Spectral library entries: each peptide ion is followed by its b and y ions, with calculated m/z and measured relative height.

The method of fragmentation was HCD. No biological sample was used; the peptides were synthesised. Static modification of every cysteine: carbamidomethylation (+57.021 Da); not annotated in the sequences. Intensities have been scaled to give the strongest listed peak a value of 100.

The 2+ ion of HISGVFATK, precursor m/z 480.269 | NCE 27
147.11:28.0 <y1+>
248.16:16.0 <y2+>
251.15:48.0 <b2+>
319.20:7.0 <y3+>
338.18:3.0 <b3+>
466.27:7.0 <y4+>
494.27:6.0 <b5+>
622.36:6.0 <y6+>
641.34:10.0 <b6+>
709.39:100.0 <y7+>
712.38:16.0 <b7+>
813.43:10.0 <b8+>
822.47:28.0 <y8+>

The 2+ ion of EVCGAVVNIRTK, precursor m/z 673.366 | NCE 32
147.11:3.0 <y1+>
229.12:19.0 <b2+>
248.16:6.0 <y2+>
365.73:2.0 <y6++>
389.15:11.0 <b3+>
404.26:21.0 <y3+>
415.27:4.0 <y7++>
446.17:5.0 <b4+>
450.78:4.0 <y8++>
479.30:8.0 <y9++>
517.21:18.0 <b5+>
517.35:15.0 <y4+>
559.31:96.0 <y10++>
608.85:9.0 <y11++>
616.28:8.0 <b6+>
631.39:63.0 <y5+>
715.34:2.0 <b7+>
730.46:100.0 <y6+>
829.53:72.0 <y7+>
900.56:24.0 <y8+>
957.58:75.0 <y9+>
1098.57:2.0 <b10+>
1117.61:52.0 <y10+>

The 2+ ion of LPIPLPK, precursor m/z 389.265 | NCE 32
147.11:5.0 <y1+>
211.14:48.0 <b2+>
227.65:3.0 <y4++>
244.17:100.0 <y2+>
324.23:3.0 <b3+>
332.72:11.0 <y6++>
357.25:5.0 <y3+>
421.28:8.0 <b4+>
454.30:79.0 <y4+>
567.39:13.0 <y5+>
664.44:17.0 <y6+>

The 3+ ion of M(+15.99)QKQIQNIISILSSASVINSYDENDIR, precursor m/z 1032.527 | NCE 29
175.12:35.0 <y1+>
276.10:8.0 <b2+>
288.20:59.0 <y2+>
403.23:6.0 <y3+>
444.22:24.0 <b7++>
500.77:49.0 <b8++>
517.27:11.0 <y4+>
557.31:22.0 <b9++>
600.82:42.0 <b10++>
645.34:14.0 <b5+>
646.32:34.0 <y5+>
657.37:12.0 <b11++>
713.91:21.0 <b12++>
757.42:10.0 <b13++>
761.34:23.0 <y6+>
773.40:21.0 <b6+>
836.46:9.0 <b15++>
887.44:16.0 <b7+>
924.41:26.0 <y7+>
1000.52:18.0 <b8+>
1011.44:43.0 <y8+>
1113.61:22.0 <b9+>
1125.48:77.0 <y9+>
1200.64:10.0 <b10+>
1238.56:100.0 <y10+>
1313.72:14.0 <b11+>
1337.63:22.0 <y11+>
1346.69:6.0 <y24++>
1424.67:54.0 <y12+>
1495.70:16.0 <y13+>
1582.73:10.0 <y14+>
1669.77:18.0 <y15+>

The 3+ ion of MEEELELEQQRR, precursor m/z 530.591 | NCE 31
175.12:3.0 <y1+>
261.09:11.0 <b2+>
294.17:1.0 <y4++>
390.13:2.0 <b3+>
415.24:8.0 <y6++>
479.76:7.0 <y7++>
536.30:17.0 <y8++>
600.82:24.0 <y9++>
665.34:100.0 <y10++>
729.86:85.0 <y11++>

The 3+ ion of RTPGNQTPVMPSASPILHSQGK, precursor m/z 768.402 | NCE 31
147.11:12.0 <y1+>
204.13:7.0 <y2+>
258.16:8.0 <b2+>
327.67:11.0 <b6++>
378.19:32.0 <b7++>
412.23:4.0 <b4+>
419.22:19.0 <y4+>
426.72:14.0 <b8++>
440.26:19.0 <y8++>
476.25:23.0 <b9++>
483.77:4.0 <y9++>
526.27:9.0 <b5+>
541.77:9.0 <b10++>
556.28:32.0 <y5+>
562.81:5.0 <y11++>
611.33:65.0 <y12++>
654.33:19.0 <b6+>
669.37:20.0 <y6+>
676.85:14.0 <y13++>
755.38:63.0 <b7+>
782.45:6.0 <y7+>
879.50:61.0 <y8+>
951.50:84.0 <b9+>
966.54:28.0 <y9+>
1037.57:16.0 <y10+>
1082.54:90.0 <b10+>
1124.61:19.0 <y11+>
1221.66:100.0 <y12+>
1352.70:12.0 <y13+>
1424.70:6.0 <b14+>
1548.82:7.0 <y15+>

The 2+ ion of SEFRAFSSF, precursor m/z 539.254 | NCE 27
166.09:100.0 <y1+>
217.08:30.0 <b2+>
253.12:68.0 <y2+>
340.15:9.0 <y3+>
369.68:3.0 <b6++>
413.20:4.0 <b7++>
456.71:1.0 <b8++>
487.22:2.0 <y4+>
520.25:10.0 <b4+>
558.26:1.0 <y5+>
591.29:13.0 <b5+>
714.36:11.0 <y6+>
738.36:58.0 <b6+>
825.39:82.0 <b7+>
861.43:64.0 <y7+>
912.42:80.0 <b8+>
990.47:3.0 <y8+>

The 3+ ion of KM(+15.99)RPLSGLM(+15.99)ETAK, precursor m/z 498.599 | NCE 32
147.11:62.8 <y1+>
216.62:2.3 <b3++>
218.15:30.2 <y2+>
298.14:2.3 <y5++>
319.20:20.9 <y3+>
321.69:4.7 <b5++>
354.68:2.3 <y6++>
365.21:2.3 <b6++>
383.19:2.3 <y7++>
426.71:4.7 <y8++>
432.24:7.0 <b3+>
448.24:18.6 <y4+>
450.26:100.0 <b8++>
523.78:20.9 <b9++>
588.30:20.9 <b10++>
595.28:27.9 <y5+>
609.83:20.9 <y11++>
638.82:20.9 <b11++>
674.34:14.0 <b12++>
683.35:46.5 <y12++>
708.36:4.7 <y6+>
765.38:14.0 <y7+>
786.43:2.3 <b7+>
852.41:14.0 <y8+>
899.51:4.7 <b8+>
965.50:4.7 <y9+>